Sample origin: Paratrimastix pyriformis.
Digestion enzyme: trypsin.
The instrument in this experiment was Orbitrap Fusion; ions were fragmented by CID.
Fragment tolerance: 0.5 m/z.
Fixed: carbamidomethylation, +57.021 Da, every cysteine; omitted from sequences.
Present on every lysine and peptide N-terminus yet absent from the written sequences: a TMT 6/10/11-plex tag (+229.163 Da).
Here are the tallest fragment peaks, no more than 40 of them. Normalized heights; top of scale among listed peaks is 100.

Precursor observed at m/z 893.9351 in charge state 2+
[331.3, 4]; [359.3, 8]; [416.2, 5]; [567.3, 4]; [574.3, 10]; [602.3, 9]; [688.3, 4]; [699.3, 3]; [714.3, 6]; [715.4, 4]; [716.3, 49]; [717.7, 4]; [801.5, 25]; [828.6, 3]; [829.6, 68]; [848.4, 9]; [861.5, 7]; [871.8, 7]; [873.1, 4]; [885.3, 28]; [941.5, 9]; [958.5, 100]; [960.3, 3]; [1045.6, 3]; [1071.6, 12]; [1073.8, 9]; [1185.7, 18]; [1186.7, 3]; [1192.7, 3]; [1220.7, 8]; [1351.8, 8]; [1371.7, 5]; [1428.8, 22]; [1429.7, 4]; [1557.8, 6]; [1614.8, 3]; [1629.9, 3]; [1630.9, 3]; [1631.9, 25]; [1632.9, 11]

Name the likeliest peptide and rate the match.
1. EGWNIPFFMCTR: 0.99

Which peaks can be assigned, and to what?
331.3 a(1) | 359.3 b(1) | 416.2 b(2) | 567.3 y(4) | 574.3 a(3) | 602.3 b(3) | 688.3 a(4) | 699.3 b(4)-NH3 | 714.3 y(5) | 716.3 b(4) | 801.5 a(5) | 829.6 b(5) | 861.5 y(6) | 885.3 prec-H2O 2+ | 941.5 y(7)-NH3 | 958.5 y(7) | 1045.6 a(7) | 1071.6 y(8) | 1073.8 b(7) | 1185.7 y(9) | 1186.7 y(9) M+1 | 1192.7 a(8) | 1220.7 b(8) | 1351.8 b(9) | 1371.7 y(10) | 1428.8 y(11) | 1429.7 y(11) M+1

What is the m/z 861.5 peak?
m/z 861.5, ion y(6), the last 6 residues (FFMCTR), charge 1+.

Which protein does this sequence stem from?
Beta-alanine synthase (PAPYR_7641, A0ABQ8UCJ0), residues 122 to 133.